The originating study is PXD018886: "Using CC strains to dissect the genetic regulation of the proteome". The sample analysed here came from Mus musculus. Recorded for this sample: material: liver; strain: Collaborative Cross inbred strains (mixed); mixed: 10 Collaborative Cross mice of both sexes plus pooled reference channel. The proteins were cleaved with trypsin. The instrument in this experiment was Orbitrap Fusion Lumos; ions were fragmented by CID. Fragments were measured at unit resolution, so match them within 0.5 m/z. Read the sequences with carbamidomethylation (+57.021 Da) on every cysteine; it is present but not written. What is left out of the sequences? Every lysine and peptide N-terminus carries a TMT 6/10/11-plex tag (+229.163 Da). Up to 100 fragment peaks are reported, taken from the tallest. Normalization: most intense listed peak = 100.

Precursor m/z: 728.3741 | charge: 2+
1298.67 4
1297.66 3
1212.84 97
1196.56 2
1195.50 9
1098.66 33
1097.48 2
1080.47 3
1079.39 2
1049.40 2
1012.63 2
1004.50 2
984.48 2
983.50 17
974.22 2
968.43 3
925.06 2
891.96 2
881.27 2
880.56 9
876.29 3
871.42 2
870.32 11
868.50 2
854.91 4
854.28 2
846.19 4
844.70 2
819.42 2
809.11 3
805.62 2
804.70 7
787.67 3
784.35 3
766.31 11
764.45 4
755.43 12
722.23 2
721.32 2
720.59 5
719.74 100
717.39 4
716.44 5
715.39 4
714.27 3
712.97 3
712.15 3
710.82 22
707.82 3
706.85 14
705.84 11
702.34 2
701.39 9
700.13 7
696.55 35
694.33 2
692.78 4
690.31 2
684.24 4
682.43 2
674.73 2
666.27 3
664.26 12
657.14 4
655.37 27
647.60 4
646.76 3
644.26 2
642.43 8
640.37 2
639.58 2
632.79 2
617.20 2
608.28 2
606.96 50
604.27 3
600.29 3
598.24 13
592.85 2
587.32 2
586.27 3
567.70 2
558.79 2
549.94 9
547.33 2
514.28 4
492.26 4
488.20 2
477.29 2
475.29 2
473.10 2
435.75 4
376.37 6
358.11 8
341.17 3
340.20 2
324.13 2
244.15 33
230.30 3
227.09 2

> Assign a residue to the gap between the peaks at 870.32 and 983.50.
The interval measures 113.18 and matches leucine or isoleucine (L/I), residue mass 113.08.

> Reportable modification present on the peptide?
No, there is none to report.

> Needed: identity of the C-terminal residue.
Glutamine [Q].

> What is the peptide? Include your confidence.
- FHQLDIDNPQ - 0.99

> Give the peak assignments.
* 244.15 = y2+ +PQ
* 358.11 = y3+ +N
* 473.10 = y4+ +D
* 586.27 = y5+ +I
* 701.39 = y6+ +D
* 514.28 = b2+ +FH
* 642.43 = b3+ +Q
* 755.43 = b4+ +L
* 870.32 = b5+ +D
* 983.50 = b6+ +I
* 1098.66 = b7+ +D
* 549.94 = b7++
* 1212.84 = b8+ +N
* 606.96 = b8++
* 655.37 = b9++ +P
* 341.17 = y3-NH3+
* 684.24 = y6-NH3+
* 1195.50 = b8-NH3+
* 719.74 = precursor-H2O++
* 702.34 = y6+ isotope
* 871.42 = b5+ isotope
* 984.48 = b6+ isotope
* 1196.56 = b8-NH3+ isotope